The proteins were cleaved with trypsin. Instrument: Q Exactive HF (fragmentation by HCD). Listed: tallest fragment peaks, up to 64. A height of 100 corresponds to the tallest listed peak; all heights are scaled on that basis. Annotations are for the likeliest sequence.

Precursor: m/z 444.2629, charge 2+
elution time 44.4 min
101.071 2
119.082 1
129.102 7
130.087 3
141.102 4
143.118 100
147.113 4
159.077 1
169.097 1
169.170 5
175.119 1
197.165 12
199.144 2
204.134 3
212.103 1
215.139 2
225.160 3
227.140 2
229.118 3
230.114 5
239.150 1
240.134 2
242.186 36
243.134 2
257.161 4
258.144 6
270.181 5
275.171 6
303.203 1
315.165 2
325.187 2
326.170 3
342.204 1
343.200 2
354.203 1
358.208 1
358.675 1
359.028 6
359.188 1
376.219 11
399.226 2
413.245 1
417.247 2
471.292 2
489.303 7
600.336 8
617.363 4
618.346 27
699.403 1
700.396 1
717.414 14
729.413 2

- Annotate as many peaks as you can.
  147.113: y1 +K; 275.171: y2 +Q; 376.219: y3 +T; 489.303: y4 +L; 618.346: y5 +E; 717.414: y6 +V; 270.181: b2 +(cam)-LV; 399.226: b3 +E; 129.102: y1-18; 130.087: y1-17; 257.161: y2-18; 258.144: y2-17; 358.208: y3-18; 471.292: y4-18; 600.336: y5-18; 699.403: y6-18; 143.118: a1; 242.186: a2; 212.103: internal-TQ-18; 215.139: internal-LT; 229.118: internal-VE; 230.114: internal-TQ; 243.134: internal-EL; 325.187: internal-LTQ-18; 342.204: internal-VEL; 343.200: internal-LTQ; 101.071: imm(Q)

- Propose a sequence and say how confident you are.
  (cam)-LVELTQK, probability 85%; alternatively anything else, probability 15%

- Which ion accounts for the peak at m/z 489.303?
  m/z 489.303 represents y4, namely the last 4 residues (LTQK), charge 1+.

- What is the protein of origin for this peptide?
  Leucine-rich PPR motif-containing protein, mitochondrial (LRPPRC, P42704), residues 942 to 948; number of other genes with the same peptide: 1.

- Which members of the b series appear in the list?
  b2 and b3.

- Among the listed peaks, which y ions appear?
  y1, y2, y3, y4, y5 and y6.